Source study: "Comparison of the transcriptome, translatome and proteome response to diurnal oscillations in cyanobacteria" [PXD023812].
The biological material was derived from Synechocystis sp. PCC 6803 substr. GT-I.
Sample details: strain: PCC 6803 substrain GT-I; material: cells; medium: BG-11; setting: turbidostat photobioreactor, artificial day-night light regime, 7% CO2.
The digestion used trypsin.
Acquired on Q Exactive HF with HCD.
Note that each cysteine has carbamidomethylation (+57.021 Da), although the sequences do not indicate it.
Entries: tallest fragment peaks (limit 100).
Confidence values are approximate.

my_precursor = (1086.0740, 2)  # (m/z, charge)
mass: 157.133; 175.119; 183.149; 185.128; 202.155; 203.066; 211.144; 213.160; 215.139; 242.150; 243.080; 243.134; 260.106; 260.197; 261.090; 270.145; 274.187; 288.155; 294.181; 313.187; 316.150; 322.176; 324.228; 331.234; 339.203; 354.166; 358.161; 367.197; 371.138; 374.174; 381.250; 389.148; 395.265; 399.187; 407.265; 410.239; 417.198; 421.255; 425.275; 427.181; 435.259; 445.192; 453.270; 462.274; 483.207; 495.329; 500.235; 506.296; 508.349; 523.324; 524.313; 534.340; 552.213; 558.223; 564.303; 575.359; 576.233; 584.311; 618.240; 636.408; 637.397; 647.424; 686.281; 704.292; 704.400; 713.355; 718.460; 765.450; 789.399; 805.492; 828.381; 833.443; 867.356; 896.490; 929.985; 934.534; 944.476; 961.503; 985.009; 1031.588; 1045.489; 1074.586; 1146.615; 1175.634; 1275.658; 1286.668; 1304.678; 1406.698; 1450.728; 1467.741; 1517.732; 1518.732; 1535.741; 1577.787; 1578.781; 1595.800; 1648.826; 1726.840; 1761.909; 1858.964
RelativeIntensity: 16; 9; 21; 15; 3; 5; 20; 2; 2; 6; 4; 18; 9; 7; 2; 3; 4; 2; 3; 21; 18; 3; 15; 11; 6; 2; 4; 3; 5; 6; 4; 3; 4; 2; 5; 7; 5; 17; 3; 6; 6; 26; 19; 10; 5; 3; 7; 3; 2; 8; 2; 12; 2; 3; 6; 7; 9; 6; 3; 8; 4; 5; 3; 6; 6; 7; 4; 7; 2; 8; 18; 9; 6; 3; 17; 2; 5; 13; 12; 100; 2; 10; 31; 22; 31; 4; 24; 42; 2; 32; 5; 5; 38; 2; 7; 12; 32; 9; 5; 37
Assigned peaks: 175.119 (y1), 274.187 (y2), 421.255 (y3), 534.340 (y4), 647.424 (y5), 718.460 (y6), 805.492 (y7), 934.534 (y8), 1031.588 (y9), 1146.615 (y10), 1275.658 (y11), 1406.698 (y12), 1535.741 (y13), 1648.826 (y14), 1761.909 (y15), 1858.964 (y16), 929.985 (y16(2+)), 185.128 (b2), 313.187 (b3), 410.239 (b4), 523.324 (b5), 636.408 (b6), 765.450 (b7), 896.490 (b8), 1517.732 (y13-H2O), 985.009 (y17-H2O(2+)), 506.296 (b5-NH3), 157.133 (a2), 495.329 (a5), 183.149 (internal PI-CO), 211.144 (internal PI), 215.139 (internal LE-CO), 242.150 (internal LQ), 243.080 (internal EM-H2O), 243.134 (internal LE), 261.090 (internal EM), 324.228 (internal PIL), 339.203 (internal LQP), 374.174 (internal LEM), 453.270 (internal PILE), 584.311 (internal PILEM), 713.355 (internal PILEME), 1518.732 (y13-H2O+i)
Putative peptide: ALQPILEMEDPESAIIFVR
Conf.: 0.99
Theoretical neutral mass: 2170.1344 Da; Error: -0.4 ppm; Matched intensity: 62%; Backbone bonds with an ion: 17 of 18; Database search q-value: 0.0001; Protein's organism: Synechocystis sp.